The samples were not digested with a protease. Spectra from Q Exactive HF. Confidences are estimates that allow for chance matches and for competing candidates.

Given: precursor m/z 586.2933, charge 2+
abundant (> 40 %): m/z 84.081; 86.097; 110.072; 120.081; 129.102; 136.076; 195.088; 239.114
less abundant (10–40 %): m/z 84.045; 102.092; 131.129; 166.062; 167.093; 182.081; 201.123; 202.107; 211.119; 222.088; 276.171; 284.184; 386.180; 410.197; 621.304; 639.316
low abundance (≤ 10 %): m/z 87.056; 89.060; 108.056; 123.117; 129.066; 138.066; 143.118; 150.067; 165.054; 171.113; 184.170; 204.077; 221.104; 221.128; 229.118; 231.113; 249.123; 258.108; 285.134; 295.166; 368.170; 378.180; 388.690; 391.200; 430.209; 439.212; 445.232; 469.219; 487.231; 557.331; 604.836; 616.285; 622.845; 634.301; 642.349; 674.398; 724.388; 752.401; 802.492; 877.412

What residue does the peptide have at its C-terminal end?
That is tyrosine (Y).

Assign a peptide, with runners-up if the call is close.
THFTFKDLY
Reliability: very strong, 99%

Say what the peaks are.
{"84.081": "imm(K-NH3)", "86.097": "imm(L/I)", "110.072": "imm(H)", "120.081": "imm(F)", "136.076": "imm(Y)", "182.081": "y1", "201.123": "DL-CO internal", "211.119": "a2", "221.104": "b2-H2O", "221.128": "FT-CO internal", "229.118": "DL internal", "231.113": "FT-H2O internal", "239.114": "b2", "249.123": "FT internal", "276.171": "FK internal", "285.134": "HF internal", "295.166": "y2", "368.170": "b3-H2O", "386.180": "b3", "391.200": "FKD internal", "410.197": "y3", "430.209": "b7-H2O++", "439.212": "b7++", "469.219": "b4-H2O", "487.231": "b4", "616.285": "b5-H2O", "634.301": "b5", "877.412": "b7"}

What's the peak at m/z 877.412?
Identity of m/z 877.412: b7 - the first 7 residues (THFTFKD), charge 1+.

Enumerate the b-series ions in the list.
b2, b3, b4, b5 and b7.